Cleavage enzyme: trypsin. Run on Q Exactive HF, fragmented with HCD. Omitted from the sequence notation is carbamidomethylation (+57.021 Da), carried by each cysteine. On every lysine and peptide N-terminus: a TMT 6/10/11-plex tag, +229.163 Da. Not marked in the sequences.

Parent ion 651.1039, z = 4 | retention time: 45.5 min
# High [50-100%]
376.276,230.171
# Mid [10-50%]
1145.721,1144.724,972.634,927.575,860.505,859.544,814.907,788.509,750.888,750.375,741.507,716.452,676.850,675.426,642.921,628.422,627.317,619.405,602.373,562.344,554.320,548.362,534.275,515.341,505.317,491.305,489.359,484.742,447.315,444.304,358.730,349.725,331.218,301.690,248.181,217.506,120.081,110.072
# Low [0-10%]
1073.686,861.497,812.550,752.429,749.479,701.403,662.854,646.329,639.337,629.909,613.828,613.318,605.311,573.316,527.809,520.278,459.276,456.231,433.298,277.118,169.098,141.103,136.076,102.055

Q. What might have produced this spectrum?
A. SSNAGHQGVWVFEIGSPATAK
ID confidence: 0.99

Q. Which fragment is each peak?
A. y1 = 376.276, y2 = 447.315, y3 = 548.362, y4 = 619.405, y5 = 716.452, y5++ = 358.730, y7 = 860.505, b7++ = 456.231, b8++ = 484.742, b9++ = 534.275, b10++ = 627.317, b11++ = 676.850, b13++ = 814.907, y4-NH3 = 602.373, y4-NH3++ = 301.690, y5-H2O++ = 349.725, int. PA-CO = 141.103, int. PA = 169.098, int. FE = 277.118, imm. E = 102.055, imm. H = 110.072, imm. F = 120.081, intact tag = 230.171